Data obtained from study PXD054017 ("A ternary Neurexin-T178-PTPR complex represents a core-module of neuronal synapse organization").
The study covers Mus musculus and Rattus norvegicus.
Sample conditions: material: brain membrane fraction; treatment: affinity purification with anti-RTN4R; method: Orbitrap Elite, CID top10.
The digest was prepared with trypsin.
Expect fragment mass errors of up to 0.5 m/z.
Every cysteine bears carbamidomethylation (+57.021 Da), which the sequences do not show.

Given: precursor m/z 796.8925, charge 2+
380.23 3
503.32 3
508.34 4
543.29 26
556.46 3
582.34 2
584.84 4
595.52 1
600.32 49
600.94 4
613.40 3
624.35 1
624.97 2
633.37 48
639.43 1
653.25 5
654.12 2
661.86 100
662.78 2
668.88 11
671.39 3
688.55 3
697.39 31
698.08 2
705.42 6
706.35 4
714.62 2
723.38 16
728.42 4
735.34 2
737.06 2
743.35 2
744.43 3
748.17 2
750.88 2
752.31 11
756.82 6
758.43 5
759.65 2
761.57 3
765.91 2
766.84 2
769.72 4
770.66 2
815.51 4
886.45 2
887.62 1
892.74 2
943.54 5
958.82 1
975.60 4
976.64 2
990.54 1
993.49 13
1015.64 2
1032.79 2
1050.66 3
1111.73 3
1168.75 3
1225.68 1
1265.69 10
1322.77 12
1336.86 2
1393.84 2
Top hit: none found
Measured neutral mass: 1591.770 Da